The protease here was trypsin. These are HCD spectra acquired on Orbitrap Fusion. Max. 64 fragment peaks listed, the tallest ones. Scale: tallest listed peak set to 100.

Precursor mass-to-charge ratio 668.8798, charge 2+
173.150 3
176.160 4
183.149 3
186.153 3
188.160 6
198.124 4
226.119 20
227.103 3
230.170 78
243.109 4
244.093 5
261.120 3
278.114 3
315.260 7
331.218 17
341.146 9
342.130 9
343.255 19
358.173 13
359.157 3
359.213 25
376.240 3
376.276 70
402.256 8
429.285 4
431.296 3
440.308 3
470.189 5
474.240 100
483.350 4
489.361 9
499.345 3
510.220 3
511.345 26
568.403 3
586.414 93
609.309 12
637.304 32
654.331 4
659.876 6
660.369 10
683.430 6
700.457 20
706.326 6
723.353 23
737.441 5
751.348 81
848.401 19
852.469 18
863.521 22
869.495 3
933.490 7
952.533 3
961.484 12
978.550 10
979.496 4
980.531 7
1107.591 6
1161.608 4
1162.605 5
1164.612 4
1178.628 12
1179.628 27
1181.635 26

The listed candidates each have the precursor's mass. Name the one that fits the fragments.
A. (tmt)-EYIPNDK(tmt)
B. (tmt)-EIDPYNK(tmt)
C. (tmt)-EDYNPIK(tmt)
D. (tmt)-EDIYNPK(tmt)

Result: C, (tmt)-EDYNPIK(tmt). Matched fragment ions of the b and y series: 4 for A, 4 for B, 12 for C and 6 for D.

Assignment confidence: near certain
Peak labels: y1 (376.276); y2 (489.361); y3 (586.414); y4 (700.457); y5 (863.521); y6 (978.550); b1 (359.213); b2 (474.240); b3 (637.304); b4 (751.348); b5 (848.401); b6 (961.484); y3-H2O (568.403); y4-NH3 (683.430); a1 (331.218); a3 (609.309); a4 (723.353); a6 (933.490); precursor-H2O++ (659.876); precursor-NH3++ (660.369); internal-YN (278.114); tag ion (230.170)